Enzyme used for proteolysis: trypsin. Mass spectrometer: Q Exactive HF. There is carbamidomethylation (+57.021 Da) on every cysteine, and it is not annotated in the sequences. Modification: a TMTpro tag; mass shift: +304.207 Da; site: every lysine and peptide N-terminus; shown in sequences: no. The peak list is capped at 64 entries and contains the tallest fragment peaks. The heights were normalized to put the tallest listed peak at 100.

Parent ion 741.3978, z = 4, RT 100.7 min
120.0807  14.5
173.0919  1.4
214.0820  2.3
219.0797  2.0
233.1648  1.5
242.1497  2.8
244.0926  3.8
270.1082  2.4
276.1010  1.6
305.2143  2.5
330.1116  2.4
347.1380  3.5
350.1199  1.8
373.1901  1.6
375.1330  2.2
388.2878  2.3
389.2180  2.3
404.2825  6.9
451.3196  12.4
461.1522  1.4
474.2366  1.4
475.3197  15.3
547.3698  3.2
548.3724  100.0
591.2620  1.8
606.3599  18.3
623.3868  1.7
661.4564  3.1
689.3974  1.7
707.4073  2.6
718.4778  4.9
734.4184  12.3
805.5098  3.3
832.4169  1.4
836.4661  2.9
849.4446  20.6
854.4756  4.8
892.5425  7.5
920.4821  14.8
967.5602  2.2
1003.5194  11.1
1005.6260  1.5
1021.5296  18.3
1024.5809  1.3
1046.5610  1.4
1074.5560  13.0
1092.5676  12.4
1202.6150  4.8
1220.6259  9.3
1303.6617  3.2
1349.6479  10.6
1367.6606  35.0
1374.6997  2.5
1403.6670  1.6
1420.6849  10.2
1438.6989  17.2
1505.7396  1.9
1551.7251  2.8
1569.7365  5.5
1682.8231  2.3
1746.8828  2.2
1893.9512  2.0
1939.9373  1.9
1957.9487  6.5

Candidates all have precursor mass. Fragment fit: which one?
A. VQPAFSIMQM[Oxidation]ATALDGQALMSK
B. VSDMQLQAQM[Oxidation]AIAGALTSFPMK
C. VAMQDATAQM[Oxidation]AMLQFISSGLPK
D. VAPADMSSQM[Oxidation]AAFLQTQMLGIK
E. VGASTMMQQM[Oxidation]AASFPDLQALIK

C: VAMQDATAQM[Oxidation]AMLQFISSGLPK. Matched b and y ions by option: 2 for A, 2 for B, 21 for C, 3 for D and 2 for E.

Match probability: 0.95
Also possible: VAMQDATAQMAM[Oxidation]LQFISSGLPK (confidence 0.05)
Identified fragments under the best match: y1 451.3196 | y2 548.3724 | y3 661.4564 | y4 718.4778 | y5 805.5098 | y6 892.5425 | y7 1005.6260 | b1 404.2825 | b2 475.3197 | b3 606.3599 | b4 734.4184 | b5 849.4446 | b6 920.4821 | b7 1021.5296 | b8 1092.5676 | b9 1220.6259 | b10 1367.6606 | b11 1438.6989 | b12 1569.7365 | b13 1682.8231 | b15 1957.9487 | b5-NH3 832.4169 | b7-H2O 1003.5194 | b8-H2O 1074.5560 | b9-H2O 1202.6150 | b10-CH4SO 1303.6617 | b10-H2O 1349.6479 | b11-CH4SO 1374.6997 | b11-H2O 1420.6849 | b12-CH4SO 1505.7396 | b12-H2O 1551.7251 | b14-CH4SO 1746.8828 | b15-CH4SO 1893.9512 | b15-H2O 1939.9373 | internal AT 173.0919 | internal M[Oxidation]A 219.0797 | internal LQ 242.1497 | internal QD 244.0926 | internal QM[Oxidation] 276.1010 | internal AQM[Oxidation] 347.1380 | internal M[Oxidation]AM 350.1199 | internal MLQ 373.1901 | internal MQD 375.1330 | internal LQF 389.2180 | F immonium 120.0807 | tag ion 305.2143